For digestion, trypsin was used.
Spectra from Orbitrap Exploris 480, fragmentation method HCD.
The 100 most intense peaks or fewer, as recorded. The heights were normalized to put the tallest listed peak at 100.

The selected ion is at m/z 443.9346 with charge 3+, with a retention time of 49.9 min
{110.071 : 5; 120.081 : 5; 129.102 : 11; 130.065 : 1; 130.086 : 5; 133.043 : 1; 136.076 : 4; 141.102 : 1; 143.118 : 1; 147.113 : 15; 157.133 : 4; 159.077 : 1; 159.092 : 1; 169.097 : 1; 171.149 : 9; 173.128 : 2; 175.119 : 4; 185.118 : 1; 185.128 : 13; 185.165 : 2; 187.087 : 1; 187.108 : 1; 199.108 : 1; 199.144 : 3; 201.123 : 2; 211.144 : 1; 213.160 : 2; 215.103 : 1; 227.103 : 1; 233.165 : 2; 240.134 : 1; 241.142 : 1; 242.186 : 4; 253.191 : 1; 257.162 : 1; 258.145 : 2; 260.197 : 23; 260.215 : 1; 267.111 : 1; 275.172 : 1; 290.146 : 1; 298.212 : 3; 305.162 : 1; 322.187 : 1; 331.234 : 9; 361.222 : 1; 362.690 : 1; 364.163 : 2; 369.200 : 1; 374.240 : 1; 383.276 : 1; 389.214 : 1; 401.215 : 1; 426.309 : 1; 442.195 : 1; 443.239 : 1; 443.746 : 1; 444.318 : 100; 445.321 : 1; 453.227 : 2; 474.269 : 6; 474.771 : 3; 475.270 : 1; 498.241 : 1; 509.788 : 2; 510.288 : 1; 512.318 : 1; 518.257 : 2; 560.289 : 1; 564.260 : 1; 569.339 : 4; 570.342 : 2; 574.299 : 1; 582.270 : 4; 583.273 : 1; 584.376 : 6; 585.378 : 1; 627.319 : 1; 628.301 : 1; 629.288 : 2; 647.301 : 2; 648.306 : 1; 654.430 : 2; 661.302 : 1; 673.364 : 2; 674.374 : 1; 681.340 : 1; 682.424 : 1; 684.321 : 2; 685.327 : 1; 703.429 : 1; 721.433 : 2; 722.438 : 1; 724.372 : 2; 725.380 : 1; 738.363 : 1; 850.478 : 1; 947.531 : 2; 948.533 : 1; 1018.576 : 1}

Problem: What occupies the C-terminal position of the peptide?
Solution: Lysine, i.e. K.

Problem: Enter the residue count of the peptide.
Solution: Length: 12 residues.

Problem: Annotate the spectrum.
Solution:
m/z 147.113: y1+ +K
m/z 275.172: y2+ +Q
m/z 374.240: y3+ +V
m/z 584.376: y5+ +PL
m/z 721.433: y6+ +H
m/z 361.222: y6++
m/z 850.478: y7+ +E
m/z 947.531: y8+ +P
m/z 474.269: y8++
m/z 1018.576: y9+ +A
m/z 509.788: y9++
m/z 199.144: b2+ +VV
m/z 129.102: y1-H2O+
m/z 130.086: y1-NH3+
m/z 257.162: y2-H2O+
m/z 258.145: y2-NH3+
m/z 171.149: a2+
m/z 364.163: int. PEH
m/z 574.299: int. PEHPL
m/z 673.364: int. PEHPLV
m/z 110.071: immonium H
m/z 474.771: y8++ 13C
m/z 475.270: y8++ 13C2
m/z 510.288: y9++ 13C
m/z 585.378: y5+ 13C
m/z 722.438: y6+ 13C
m/z 948.533: y8+ 13C

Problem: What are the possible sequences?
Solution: VVLAPEHPLVQK
ID confidence: 99%
Competing matches: nothing close

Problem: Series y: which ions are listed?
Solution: y1, y2, y3, y5, y6, y7, y8 and y9.

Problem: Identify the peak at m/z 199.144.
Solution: That's b2+ at m/z 199.144, in other words the first 2 residues (VV), charge 1+.

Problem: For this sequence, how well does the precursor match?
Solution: Theoretical m/z 443.9345; mass error +0.3 ppm.

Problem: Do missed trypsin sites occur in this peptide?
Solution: No missed cleavages.